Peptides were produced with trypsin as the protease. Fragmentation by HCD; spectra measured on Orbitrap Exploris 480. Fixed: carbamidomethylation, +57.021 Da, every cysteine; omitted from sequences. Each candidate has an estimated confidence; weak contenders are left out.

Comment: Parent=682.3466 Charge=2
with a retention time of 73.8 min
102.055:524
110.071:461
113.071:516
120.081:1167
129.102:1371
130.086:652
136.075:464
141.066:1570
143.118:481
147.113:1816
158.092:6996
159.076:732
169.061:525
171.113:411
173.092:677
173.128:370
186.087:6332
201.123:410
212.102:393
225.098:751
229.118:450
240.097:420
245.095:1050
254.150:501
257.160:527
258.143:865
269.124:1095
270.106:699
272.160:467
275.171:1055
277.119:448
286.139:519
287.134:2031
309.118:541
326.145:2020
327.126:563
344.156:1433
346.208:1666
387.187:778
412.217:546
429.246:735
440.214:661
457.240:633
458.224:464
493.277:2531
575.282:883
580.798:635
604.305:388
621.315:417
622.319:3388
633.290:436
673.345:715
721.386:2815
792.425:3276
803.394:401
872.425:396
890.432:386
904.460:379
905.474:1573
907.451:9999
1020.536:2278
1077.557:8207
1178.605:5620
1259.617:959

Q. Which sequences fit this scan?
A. NATGIDAVEFAQK
Assignment confidence: 99%

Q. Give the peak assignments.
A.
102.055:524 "imm E"
110.071:461 "?"
113.071:516 "?"
120.081:1167 "imm F"
129.102:1371 "y1-H2O"
130.086:652 "y1-NH3"
136.075:464 "?"
141.066:1570 "int(TG-H2O)"
143.118:481 "int(GI-CO)"
147.113:1816 "y1"
158.092:6996 "a2"
159.076:732 "int(TG)"
169.061:525 "b2-NH3"
171.113:411 "int(GI)"
173.092:677 "int(AT)"
173.128:370 "?"
186.087:6332 "b2"
201.123:410 "int(ID-CO)"
212.102:393 "?"
225.098:751 "?"
229.118:450 "int(ID)"
240.097:420 "?"
245.095:1050 "?"
254.150:501 "int(TGI-H2O)"
257.160:527 "y2-H2O"
258.143:865 "y2-NH3"
269.124:1095 "b3-H2O"
270.106:699 "b3-NH3"
272.160:467 "int(TGI)"
275.171:1055 "y2"
277.119:448 "int(EF)"
286.139:519 "int(GID)"
287.134:2031 "b3"
309.118:541 "?"
326.145:2020 "b4-H2O"
327.126:563 "b4-NH3"
344.156:1433 "b4"
346.208:1666 "y3"
387.187:778 "int(TGID)"
412.217:546 "?"
429.246:735 "a5"
440.214:661 "b5-NH3"
457.240:633 "b5"
458.224:464 "?"
493.277:2531 "y4"
575.282:883 "?"
580.798:635 "y11-H2O++"
604.305:388 "y5-H2O"
621.315:417 "?"
622.319:3388 "y5"
633.290:436 "?"
673.345:715 "precursor-H2O++"
721.386:2815 "y6"
792.425:3276 "y7"
803.394:401 "?"
872.425:396 "?"
890.432:386 "y8-NH3"
904.460:379 "?"
905.474:1573 "?"
907.451:9999 "y8"
1020.536:2278 "y9"
1077.557:8207 "y10"
1178.605:5620 "y11"
1259.617:959 "?"

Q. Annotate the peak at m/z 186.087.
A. The peak at m/z 186.087 is assigned to b2, which represents the first 2 residues (NA), charge 1+.